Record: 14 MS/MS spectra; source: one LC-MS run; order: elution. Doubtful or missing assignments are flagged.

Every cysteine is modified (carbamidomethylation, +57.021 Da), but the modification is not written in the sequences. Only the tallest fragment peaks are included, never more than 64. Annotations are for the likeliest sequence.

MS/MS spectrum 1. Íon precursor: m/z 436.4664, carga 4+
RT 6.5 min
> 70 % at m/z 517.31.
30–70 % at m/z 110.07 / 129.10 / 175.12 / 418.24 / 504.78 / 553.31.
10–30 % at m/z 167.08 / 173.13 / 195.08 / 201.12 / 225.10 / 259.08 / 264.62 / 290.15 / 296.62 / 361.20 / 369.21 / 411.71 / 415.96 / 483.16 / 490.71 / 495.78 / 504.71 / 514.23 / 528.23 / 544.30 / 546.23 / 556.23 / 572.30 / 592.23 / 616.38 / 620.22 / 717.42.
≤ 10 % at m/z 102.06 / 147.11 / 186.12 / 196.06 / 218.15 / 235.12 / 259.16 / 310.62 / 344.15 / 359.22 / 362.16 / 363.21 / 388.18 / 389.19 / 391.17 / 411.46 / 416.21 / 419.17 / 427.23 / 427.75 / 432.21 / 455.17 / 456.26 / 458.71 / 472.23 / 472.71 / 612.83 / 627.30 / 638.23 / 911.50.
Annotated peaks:
102.06 → a1
110.07 → immonium H
173.13 → internal-TV-CO
175.12 → y1
201.12 → internal-TV
225.10 → internal-SH
235.12 → internal-HP
259.08 → b2-H2O
259.16 → y4^2
290.15 → y2
310.62 → b5-H2O^2
344.15 → internal-SHH-H2O
359.22 → y6^2
362.16 → internal-SHH
369.21 → y10^3
389.19 → internal-HPPG
418.24 → y3
427.75 → y7^2
456.26 → y8^2
483.16 → b4-H2O
495.78 → y9-H2O^2
504.71 → b9-H2O^2
504.78 → y9^2
517.31 → y4
544.30 → y10-H2O^2
553.31 → y10^2
612.83 → y11-H2O^2
616.38 → y5
620.22 → b5-H2O
638.23 → b5
717.42 → y6
911.50 → y8
Top candidate: EM[Oxidation]SHHPPGHTVVKDR, 99%
Share of listed intensity explained: 62%; Species: Homo sapiens

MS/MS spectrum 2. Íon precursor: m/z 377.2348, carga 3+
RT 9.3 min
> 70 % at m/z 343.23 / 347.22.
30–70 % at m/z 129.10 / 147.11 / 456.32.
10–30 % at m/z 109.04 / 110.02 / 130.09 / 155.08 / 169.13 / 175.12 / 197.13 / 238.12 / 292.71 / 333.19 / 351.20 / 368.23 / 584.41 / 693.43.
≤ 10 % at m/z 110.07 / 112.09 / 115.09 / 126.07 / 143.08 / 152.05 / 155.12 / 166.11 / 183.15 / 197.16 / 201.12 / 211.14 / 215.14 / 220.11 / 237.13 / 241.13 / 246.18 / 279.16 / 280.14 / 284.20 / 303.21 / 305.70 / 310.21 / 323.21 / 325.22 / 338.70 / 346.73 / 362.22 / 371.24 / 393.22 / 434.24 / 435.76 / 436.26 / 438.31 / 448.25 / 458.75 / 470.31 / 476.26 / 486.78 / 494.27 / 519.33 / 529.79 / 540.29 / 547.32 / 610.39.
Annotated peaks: -
Top candidate: no reliable match

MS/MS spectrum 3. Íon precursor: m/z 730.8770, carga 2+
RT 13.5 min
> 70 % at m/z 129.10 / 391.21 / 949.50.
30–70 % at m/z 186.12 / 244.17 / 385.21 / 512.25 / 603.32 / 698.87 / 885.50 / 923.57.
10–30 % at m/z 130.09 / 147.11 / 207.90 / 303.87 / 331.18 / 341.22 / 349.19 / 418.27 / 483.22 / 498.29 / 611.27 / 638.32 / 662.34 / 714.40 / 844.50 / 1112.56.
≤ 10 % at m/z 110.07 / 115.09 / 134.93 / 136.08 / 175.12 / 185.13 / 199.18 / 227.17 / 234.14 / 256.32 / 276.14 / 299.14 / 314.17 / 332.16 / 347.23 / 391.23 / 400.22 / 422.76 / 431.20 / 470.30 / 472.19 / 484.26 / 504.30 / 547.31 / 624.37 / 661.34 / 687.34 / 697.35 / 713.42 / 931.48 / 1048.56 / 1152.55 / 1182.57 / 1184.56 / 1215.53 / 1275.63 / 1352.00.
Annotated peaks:
129.10 → y1-H2O
130.09 → y1-NH3
136.08 → immonium Y
147.11 → y1
186.12 → b2
331.18 → b3-H2O
332.16 → b3-NH3
349.19 → b3
484.26 → a4
512.25 → b4
611.27 → y5
638.32 → y10^2
698.87 → precursor-CH4SO^2
885.50 → y8-CH4SO
949.50 → y8
1048.56 → y9-CH4SO
1112.56 → y9
1275.63 → y10
Top candidate: GKYYPLKSM[Oxidation]TEK, 90%
Share of listed intensity explained: 44%; Species: Homo sapiens

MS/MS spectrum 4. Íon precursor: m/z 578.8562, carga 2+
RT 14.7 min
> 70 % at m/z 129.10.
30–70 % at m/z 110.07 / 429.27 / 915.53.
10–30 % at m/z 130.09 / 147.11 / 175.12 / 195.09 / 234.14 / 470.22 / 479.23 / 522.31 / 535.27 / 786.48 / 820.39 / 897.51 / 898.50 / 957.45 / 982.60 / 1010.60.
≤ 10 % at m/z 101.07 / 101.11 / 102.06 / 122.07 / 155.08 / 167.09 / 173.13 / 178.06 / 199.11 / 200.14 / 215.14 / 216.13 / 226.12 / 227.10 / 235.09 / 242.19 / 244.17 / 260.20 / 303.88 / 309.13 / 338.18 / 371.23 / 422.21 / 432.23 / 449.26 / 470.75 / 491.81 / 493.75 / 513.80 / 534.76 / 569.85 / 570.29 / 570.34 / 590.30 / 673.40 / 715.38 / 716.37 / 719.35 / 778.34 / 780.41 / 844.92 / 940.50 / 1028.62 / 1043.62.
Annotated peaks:
101.07 → immonium Q
101.11 → immonium K
102.06 → immonium E
129.10 → y1-H2O
130.09 → y1-NH3
147.11 → y1
234.14 → b4-NH3^2
242.19 → b2
260.20 → y2
371.23 → b3
449.26 → b7^2
513.80 → y8-NH3^2
522.31 → y8^2
569.85 → precursor-H2O^2
570.34 → precursor-NH3^2
673.40 → y5
786.48 → y6
897.51 → b7
898.50 → y7-NH3
915.53 → y7
982.60 → a8
1010.60 → b8
1043.62 → y8
Top candidate: LKELREQLK, 95%
Share of listed intensity explained: 50%; Species: Homo sapiens
Probably co-isolated: TVHTEWTQR, charge 2, m/z 579.29; its peaks: y1 175.12, b3 338.18, y4 590.30, y5 719.35, y6 820.39, y7 957.45

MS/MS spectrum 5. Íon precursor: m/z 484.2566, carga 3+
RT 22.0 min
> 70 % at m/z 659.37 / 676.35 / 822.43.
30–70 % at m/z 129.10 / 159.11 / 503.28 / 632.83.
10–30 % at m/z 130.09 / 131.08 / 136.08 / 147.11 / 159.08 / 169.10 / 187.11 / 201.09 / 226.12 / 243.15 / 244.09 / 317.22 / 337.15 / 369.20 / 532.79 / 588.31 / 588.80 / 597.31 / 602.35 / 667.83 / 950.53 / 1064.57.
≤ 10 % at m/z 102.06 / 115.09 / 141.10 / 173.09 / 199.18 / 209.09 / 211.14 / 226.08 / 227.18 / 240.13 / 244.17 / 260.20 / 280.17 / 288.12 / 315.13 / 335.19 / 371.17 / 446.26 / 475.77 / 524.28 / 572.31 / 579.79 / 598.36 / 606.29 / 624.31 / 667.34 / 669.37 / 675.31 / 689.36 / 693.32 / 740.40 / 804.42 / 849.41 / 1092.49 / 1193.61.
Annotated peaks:
102.06 → immonium E
129.10 → y1-H2O
130.09 → y1-NH3
131.08 → internal-SA-CO
136.08 → immonium Y
147.11 → y1
159.08 → internal-SA
159.11 → y3^2
169.10 → b2-H2O
173.09 → internal-AE-CO
187.11 → b2
201.09 → internal-AE
226.08 → internal-EN-H2O
240.13 → b3-H2O
243.15 → internal-NK
244.09 → internal-EN
260.20 → y2
288.12 → internal-SAE
315.13 → internal-AEN
317.22 → y3
446.26 → y4
475.77 → y9^2
503.28 → y5
524.28 → y10-NH3^2
532.79 → y10^2
588.31 → y11-H2O^2
597.31 → y11^2
602.35 → y6
624.31 → y12-NH3^2
632.83 → y12^2
659.37 → y7
667.34 → y13-H2O^2
667.83 → y13-NH3^2
676.35 → y13^2
804.42 → y8-H2O
822.43 → y8
849.41 → b8
950.53 → y9
1064.57 → y10
1193.61 → y11
Top candidate: VSAENKYGVGEGLK, 99%
Share of listed intensity explained: 83%; Species: Homo sapiens

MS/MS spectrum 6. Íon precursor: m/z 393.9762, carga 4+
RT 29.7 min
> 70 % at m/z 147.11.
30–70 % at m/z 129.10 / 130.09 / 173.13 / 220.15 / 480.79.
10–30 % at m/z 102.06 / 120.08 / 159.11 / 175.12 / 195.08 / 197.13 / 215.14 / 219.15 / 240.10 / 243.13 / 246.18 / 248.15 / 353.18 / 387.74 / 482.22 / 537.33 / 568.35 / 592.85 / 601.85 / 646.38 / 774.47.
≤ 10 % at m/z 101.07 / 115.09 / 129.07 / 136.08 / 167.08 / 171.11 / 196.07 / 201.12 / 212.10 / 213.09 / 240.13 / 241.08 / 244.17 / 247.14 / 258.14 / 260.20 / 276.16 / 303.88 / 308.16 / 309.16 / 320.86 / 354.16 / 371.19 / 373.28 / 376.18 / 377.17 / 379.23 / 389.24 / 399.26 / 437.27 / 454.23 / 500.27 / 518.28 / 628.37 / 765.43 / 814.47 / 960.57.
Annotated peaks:
101.07 → a1
102.06 → immonium E
129.10 → y1-H2O
130.09 → y1-NH3
147.11 → y1
173.13 → internal-LS-CO
201.12 → internal-LS
215.14 → internal-EL-CO
240.10 → b2-H2O
241.08 → b2-NH3
243.13 → internal-EL
258.14 → y2-H2O
276.16 → y2
320.86 → y8^3
353.18 → b3-H2O
354.16 → b3-NH3
371.19 → b3
379.23 → y6-NH3^2
387.74 → y6^2
389.24 → y3
437.27 → y7^2
480.79 → y8^2
482.22 → b4-H2O
500.27 → y4-H2O
518.28 → y4
537.33 → y9^2
592.85 → y10-H2O^2
601.85 → y10^2
628.37 → y5-H2O
646.38 → y5
774.47 → y6
960.57 → y8
Top candidate: QELELSVKKELEK, 99%
Share of listed intensity explained: 65%; Species: Homo sapiens

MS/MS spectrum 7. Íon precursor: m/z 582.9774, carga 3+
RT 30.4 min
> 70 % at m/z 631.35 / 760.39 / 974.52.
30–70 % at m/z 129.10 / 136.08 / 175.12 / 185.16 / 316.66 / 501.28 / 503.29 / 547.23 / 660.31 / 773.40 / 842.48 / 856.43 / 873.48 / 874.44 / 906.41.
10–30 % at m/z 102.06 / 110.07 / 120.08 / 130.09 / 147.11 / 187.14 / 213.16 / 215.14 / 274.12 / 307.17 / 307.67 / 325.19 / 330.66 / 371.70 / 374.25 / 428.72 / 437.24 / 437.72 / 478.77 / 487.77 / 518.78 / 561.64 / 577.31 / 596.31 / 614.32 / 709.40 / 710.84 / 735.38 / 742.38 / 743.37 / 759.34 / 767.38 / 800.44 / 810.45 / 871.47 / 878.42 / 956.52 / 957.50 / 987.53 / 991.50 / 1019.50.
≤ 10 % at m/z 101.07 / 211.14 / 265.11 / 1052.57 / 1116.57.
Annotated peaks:
101.07 → immonium Q
102.06 → a1
175.12 → y1
187.14 → internal-LT-CO
215.14 → internal-LT
265.11 → b4-H2O^2
274.12 → b4^2
307.17 → y5-H2O^2
307.67 → y5-NH3^2
330.66 → b5^2
371.70 → y6-H2O^2
374.25 → y3
428.72 → b7-H2O^2
437.24 → y7^2
437.72 → b7^2
478.77 → y8-H2O^2
487.77 → y8^2
503.29 → y4
547.23 → b4
561.64 → precursor-CH4SO^3
577.31 → precursor-NH3^3
596.31 → b5-CH4SO
614.32 → y5-NH3
631.35 → y5
660.31 → b5
709.40 → b6-CH4SO
742.38 → y6-H2O
743.37 → y6-NH3
760.39 → y6
773.40 → b6
800.44 → y13-H2O^2
810.45 → b7-CH4SO
856.43 → b7-H2O
873.48 → y7
874.44 → b7
956.52 → y8-H2O
957.50 → y8-NH3
974.52 → y8
987.53 → b8
1052.57 → b9-CH4SO
1116.57 → b9
Top candidate: ERNM[Oxidation]LLTLEQEAKR, 99%
Share of listed intensity explained: 69%; Species: Homo sapiens

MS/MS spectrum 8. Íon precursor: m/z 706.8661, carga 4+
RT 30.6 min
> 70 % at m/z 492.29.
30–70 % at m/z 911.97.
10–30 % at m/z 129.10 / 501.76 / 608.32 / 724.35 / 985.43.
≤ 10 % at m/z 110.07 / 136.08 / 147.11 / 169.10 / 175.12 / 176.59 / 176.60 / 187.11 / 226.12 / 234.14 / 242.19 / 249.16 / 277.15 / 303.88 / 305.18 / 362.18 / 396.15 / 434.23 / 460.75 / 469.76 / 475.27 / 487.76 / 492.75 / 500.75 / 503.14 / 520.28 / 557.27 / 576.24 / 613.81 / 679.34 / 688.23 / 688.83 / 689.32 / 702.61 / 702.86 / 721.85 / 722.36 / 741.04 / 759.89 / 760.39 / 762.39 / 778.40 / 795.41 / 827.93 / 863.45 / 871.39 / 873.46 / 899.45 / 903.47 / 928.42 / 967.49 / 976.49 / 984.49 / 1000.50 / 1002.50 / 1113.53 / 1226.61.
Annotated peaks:
110.07 → immonium H
129.10 → y1-H2O
147.11 → y1
169.10 → b2-NH3
234.14 → y2
305.18 → y3
434.23 → y4
492.75 → b9-H2O^2
501.76 → b9^2
608.32 → y17^3
702.61 → precursor-NH3^4
702.86 → precursor-NH3^4 13C
721.85 → y13^2
722.36 → y13^2 13C
741.04 → b20^3
778.40 → y14^2
827.93 → y15^2
863.45 → y16^2
873.46 → b8
899.45 → y25^3
903.47 → y17-NH3^2
911.97 → y17^2
967.49 → y18-H2O^2
976.49 → y18^2
984.49 → b9-H2O
1002.50 → b9
Top candidate: KGQGIM[Oxidation]NKEPAVIGRPDFEHAVEASK, 90%
Share of listed intensity explained: 40%; Species: Homo sapiens

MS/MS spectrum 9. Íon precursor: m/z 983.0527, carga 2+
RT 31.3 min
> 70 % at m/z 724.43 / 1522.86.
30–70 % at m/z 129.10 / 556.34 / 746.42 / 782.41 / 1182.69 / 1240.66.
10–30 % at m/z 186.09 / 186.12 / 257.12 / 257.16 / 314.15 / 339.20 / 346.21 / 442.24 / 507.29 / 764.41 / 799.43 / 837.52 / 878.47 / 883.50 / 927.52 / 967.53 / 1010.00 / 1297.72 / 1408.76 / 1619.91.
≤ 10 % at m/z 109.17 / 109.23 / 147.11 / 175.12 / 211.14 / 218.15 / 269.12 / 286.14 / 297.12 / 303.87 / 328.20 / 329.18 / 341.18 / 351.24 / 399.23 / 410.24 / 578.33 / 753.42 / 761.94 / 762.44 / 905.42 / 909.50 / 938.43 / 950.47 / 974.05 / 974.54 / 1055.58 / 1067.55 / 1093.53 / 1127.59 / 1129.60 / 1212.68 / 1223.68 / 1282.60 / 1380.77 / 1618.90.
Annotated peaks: -
Top candidate: unassigned

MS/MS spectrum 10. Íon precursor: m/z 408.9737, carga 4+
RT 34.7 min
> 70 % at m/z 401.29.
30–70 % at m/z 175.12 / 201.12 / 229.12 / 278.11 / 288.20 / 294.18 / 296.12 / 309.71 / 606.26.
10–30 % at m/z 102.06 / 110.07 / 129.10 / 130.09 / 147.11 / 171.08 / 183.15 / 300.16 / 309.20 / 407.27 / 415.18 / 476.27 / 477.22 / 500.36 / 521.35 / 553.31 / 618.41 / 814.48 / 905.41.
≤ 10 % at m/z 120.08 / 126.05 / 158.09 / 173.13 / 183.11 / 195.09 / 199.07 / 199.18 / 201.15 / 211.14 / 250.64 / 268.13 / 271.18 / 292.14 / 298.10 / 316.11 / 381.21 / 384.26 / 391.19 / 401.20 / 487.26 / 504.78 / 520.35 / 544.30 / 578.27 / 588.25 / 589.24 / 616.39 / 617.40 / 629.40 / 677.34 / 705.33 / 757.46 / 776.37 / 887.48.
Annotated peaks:
102.06 → immonium E
110.07 → immonium H
158.09 → y1-NH3
175.12 → y1
183.15 → internal-IP-CO
195.09 → internal-GH
201.12 → a2
201.15 → y3^2
211.14 → internal-IP
229.12 → b2
271.18 → y2-NH3
288.20 → y2
292.14 → internal-PGH
298.10 → internal-EAD-H2O
300.16 → b3
316.11 → internal-EAD
384.26 → y3-NH3
401.29 → y3
415.18 → b4
476.27 → y8^2
477.22 → internal-PGHGQ
500.36 → y4
504.78 → y9^2
544.30 → y10-H2O^2
553.31 → y10^2
606.26 → internal-PGHGQE
629.40 → y5
757.46 → y6
814.48 → y7
Top candidate: VEADIPGHGQEVLIR, 99%
Share of listed intensity explained: 57%; Species: Homo sapiens

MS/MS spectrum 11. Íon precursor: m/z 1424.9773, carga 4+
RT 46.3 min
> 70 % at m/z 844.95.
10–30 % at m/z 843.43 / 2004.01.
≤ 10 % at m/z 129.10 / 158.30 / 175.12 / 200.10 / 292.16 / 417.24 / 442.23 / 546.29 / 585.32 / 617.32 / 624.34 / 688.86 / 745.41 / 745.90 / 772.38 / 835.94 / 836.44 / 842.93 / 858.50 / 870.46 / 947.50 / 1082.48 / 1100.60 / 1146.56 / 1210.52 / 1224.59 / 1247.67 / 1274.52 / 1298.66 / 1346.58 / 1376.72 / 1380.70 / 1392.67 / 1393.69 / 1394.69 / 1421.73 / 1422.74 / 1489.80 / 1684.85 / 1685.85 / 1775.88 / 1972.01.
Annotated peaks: -
Top candidate: no confident match

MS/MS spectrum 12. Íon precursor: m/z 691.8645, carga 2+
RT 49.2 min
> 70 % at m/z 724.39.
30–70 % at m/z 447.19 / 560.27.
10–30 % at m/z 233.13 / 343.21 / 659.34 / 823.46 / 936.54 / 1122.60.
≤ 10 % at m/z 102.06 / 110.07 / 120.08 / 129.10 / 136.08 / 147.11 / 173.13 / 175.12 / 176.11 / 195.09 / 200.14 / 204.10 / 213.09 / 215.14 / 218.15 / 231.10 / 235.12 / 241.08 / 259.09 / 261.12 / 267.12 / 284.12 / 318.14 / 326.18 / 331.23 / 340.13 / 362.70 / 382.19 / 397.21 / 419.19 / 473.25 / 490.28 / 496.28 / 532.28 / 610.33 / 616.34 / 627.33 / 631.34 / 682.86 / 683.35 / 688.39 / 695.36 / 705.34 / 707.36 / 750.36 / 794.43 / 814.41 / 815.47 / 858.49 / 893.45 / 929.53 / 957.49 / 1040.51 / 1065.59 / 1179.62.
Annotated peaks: -
Top candidate: no peptide assigned

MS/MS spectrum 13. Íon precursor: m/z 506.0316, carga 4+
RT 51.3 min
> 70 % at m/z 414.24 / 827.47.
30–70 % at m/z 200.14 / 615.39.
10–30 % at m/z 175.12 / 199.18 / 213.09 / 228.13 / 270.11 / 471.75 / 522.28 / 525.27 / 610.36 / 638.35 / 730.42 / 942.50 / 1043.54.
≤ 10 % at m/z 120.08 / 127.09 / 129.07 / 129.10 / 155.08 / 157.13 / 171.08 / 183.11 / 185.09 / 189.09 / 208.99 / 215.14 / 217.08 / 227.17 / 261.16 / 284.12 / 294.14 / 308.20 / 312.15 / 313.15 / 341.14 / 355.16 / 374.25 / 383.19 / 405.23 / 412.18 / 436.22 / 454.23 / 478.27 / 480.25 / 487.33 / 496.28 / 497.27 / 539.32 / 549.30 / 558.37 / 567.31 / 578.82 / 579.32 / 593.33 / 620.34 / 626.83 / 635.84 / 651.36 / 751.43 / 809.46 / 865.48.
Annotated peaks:
127.09 → internal-GP-CO
129.07 → internal-GA
155.08 → internal-GP
175.12 → y1
185.09 → internal-PD-CO
189.09 → internal-TD-CO
199.18 → a2
200.14 → internal-AK
213.09 → internal-PD
215.14 → internal-LT
217.08 → internal-TD
227.17 → b2
228.13 → internal-IN
270.11 → internal-GPD
284.12 → internal-PDA
308.20 → y6^2
341.14 → internal-GPDA
355.16 → internal-PDAA
374.25 → y3
383.19 → internal-LGPD
405.23 → y8-H2O^2
414.24 → y8^2
454.23 → internal-PDGAL
471.75 → y9^2
478.27 → b5-H2O
487.33 → y4
496.28 → b5
522.28 → y10^2
525.27 → internal-PDGALA
539.32 → a6
549.30 → b6-H2O
558.37 → y5
567.31 → b6
578.82 → y11^2
579.32 → y11^2 13C
610.36 → a7
615.39 → y6
620.34 → b7-H2O
626.83 → y12-H2O^2
635.84 → y12^2
638.35 → b7
730.42 → y7
751.43 → b8
809.46 → y8-H2O
827.47 → y8
865.48 → b9
942.50 → y9
1043.54 → y10
Top candidate: LLGPDAAINLTDPDGALAKR, 99%
Share of listed intensity explained: 87%; Species: Homo sapiens

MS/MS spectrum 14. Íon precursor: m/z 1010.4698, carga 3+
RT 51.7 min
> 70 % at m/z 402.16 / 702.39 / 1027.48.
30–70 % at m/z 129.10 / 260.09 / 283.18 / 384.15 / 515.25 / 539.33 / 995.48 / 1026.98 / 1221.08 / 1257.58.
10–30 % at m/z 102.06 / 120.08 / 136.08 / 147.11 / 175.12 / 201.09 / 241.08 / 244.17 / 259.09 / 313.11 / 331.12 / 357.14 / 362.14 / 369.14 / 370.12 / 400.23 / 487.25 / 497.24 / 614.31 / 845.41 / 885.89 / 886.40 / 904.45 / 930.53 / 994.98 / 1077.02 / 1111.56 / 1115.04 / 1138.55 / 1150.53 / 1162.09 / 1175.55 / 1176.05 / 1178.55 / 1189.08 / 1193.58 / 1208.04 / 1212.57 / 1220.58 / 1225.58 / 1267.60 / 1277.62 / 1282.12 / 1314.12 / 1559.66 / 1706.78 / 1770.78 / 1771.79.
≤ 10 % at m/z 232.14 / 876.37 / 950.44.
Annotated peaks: -
Top candidate: unassigned

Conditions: The sample is from Homo sapiens. Experimental condition: material: right atrium biopsy; clinical group: mitral valve regurgitation; fraction: 1. The proteins were cleaved with trypsin. Mass spectrometer Q Exactive, fragmentation HCD.